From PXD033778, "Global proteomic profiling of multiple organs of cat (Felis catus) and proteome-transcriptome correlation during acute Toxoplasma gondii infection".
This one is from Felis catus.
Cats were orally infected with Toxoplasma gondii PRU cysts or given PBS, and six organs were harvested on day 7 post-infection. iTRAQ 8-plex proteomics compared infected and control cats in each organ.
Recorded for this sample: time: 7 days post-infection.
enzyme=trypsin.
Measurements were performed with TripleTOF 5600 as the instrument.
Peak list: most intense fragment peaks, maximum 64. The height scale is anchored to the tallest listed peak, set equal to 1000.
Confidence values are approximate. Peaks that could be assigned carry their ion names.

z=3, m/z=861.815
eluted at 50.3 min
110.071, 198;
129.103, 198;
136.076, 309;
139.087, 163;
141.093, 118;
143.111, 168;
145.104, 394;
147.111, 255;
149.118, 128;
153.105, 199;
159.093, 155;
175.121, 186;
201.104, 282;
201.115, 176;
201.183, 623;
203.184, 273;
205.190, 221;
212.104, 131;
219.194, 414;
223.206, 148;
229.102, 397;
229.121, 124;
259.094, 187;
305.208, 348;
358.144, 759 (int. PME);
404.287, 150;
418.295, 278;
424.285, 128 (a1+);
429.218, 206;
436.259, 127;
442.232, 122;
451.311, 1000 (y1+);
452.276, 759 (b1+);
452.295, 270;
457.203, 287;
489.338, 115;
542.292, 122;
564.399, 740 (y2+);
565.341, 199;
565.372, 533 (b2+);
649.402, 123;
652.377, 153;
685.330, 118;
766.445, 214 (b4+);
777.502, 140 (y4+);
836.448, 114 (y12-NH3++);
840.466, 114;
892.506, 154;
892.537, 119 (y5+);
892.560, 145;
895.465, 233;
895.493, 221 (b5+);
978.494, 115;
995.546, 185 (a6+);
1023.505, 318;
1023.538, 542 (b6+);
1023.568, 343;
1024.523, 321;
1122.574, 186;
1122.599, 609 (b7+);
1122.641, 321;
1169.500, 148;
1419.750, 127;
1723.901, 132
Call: [iTRAQ8plex]-FISNEQVPMEVIDNVIK[iTRAQ8plex] (confident)
Explained intensity: 36%
Protein: Iodotyrosine deiodinase 1 (IYD, A0ABI7XED0)
Taxon: Felis catus
Measured neutral mass: 2582.423 Da